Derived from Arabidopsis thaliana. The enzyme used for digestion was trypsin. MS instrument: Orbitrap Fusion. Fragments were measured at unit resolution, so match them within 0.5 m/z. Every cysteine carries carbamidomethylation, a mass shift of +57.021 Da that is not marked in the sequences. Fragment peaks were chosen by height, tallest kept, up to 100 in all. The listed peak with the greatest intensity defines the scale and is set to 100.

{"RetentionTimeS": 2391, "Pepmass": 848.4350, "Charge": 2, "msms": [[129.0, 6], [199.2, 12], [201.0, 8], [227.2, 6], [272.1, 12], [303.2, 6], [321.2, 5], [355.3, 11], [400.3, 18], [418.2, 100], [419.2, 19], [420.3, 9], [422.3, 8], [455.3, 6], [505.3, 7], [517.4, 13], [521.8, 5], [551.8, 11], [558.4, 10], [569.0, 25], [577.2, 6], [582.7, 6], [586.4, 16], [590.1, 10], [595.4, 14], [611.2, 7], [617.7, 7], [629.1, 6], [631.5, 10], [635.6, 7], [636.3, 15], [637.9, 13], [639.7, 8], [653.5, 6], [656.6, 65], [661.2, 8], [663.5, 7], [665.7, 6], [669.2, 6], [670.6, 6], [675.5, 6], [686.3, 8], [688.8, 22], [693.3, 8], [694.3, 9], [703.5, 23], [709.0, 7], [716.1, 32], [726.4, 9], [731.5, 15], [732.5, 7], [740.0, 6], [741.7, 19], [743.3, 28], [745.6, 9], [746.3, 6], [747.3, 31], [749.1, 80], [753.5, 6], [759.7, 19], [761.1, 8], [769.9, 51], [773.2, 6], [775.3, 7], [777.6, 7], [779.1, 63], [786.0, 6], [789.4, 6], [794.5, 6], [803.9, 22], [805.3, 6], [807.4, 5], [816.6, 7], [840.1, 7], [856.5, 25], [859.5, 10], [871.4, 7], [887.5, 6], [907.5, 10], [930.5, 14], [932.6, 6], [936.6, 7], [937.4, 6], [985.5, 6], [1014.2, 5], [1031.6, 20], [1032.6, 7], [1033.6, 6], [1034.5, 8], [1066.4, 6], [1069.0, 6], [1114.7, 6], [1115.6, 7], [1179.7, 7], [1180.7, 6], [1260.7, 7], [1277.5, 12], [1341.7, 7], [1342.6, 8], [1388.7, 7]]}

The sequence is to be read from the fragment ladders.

For precursor m/z 848.4350 and charge 2+: neutral mass 1694.855 Da.

Starting from water plus a proton (19.018), the y series reads from the C-terminus:
y(n) 321.2: +302.2 = residues left unassigned
y(n) 418.2: +97.0 = P
y(n) 517.4: +99.2 = V
y(n) 745.6: +228.2 = a gap, perhaps D + L/I, or E + V, or M + P, or N + N
y(n) 859.5: +113.9 = N
y(n) 930.5: +71.0 = A
y(n) 1031.6: +101.1 = T
y(n) 1341.7: +310.1 = a gap, perhaps F + Y, or M(+15.99) + Y
Step from the final y ion to the whole peptide (MH+): 354.2 = residues left unassigned

Stepping through the b ions from the N-terminus, beginning from a proton (1.007):
b2 227.2: +226.2 = a gap, perhaps E + P, or L/I + L/I
b3 355.3: +128.1 = K/Q
b(n) 1066.4: +711.1 = residues left unassigned
b(n) 1179.7: +113.3 = L/I

Given the precursor mass, the b ion at 1066.4 and the y ion at 745.6 break bonds that are 115.1 apart: D

The steps fix <226.2>(K/Q)<310.1>TANDLVP<302.2>, where a mass stands for residues that they leave open. Any L could be I.

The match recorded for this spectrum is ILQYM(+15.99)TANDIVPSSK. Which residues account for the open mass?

IL accounts for the 226.2 gap (calc. 226.168).
YM(+15.99) accounts for the 310.1 gap (calc. 310.099).
SSK accounts for the 302.2 gap (calc. 302.159).
Total: 1694.855 Da calculated, 1694.855 Da from the precursor.

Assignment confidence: secure
Assigned peaks: y3 (321.2); y4 (418.2); y5 (517.4); y7 (745.6); y8 (859.5); y9 (930.5); y10 (1031.6); y11^2+ (590.1); y12 (1341.7); b2 (227.2); b3 (355.3); b9 (1066.4); b10 (1179.7); y1-H2O (129.0); y3-H2O (303.2); y4-H2O (400.3); y13-H2O^2+ (726.4); b11-H2O (1260.7); a2 (199.2); y4 isotope (419.2); y10 isotope (1032.6); b10 isotope (1180.7)